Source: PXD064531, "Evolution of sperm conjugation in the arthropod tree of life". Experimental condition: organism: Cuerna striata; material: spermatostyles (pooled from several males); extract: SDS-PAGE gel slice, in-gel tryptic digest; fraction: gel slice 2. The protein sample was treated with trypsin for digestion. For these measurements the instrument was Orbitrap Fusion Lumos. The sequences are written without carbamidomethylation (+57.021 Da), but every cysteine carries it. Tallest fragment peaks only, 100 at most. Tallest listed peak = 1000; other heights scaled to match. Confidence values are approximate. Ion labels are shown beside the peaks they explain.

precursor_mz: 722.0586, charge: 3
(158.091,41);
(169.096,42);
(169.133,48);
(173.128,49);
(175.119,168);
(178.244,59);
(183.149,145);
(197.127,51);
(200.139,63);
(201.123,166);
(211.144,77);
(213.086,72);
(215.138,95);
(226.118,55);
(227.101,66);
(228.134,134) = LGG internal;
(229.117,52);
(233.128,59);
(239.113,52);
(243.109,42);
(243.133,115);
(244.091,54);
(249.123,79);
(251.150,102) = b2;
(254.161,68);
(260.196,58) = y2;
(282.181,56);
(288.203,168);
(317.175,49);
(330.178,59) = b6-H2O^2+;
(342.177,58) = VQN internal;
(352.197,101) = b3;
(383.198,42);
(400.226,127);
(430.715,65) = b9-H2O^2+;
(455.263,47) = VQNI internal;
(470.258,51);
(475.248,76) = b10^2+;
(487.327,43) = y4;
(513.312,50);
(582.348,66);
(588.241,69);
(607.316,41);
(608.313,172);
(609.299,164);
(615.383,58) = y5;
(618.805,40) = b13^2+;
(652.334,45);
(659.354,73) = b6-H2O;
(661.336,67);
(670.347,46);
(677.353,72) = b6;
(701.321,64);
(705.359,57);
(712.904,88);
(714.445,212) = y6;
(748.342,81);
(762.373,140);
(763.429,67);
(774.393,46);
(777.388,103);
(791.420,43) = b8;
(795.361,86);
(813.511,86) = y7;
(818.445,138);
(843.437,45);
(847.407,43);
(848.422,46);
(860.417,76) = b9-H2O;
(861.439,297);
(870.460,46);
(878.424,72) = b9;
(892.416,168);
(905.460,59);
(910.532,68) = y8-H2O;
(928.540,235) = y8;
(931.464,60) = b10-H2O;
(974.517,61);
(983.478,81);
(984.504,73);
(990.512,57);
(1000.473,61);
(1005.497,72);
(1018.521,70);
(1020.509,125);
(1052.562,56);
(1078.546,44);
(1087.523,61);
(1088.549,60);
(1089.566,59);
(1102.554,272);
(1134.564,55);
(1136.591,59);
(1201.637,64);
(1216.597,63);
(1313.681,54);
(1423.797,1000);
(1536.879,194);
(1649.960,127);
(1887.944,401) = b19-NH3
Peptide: IHTPDLGGSASSLDVVQNIIK (99%)
Elemental formula: C94H158N26O32
Calculated monoisotopic mass: 2163.1535 Da
Matched intensity: 24%
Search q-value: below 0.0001
Precursor neutral mass: 2163.154 Da
Residues the ladder does not order: I1-H2, P4-L6, S11-L13, N18-I19, I20-K21
Likely interfering peptide: RPQPEPISDNTLIPYPRPPLSVELR [z=4] - 175.119 is y1; 254.161 is b2; 288.203 is y2; 608.313 is b5; 818.445 is b7; 1020.509 is b9; 1423.797 is y12; 1536.879 is y13; 1649.960 is y14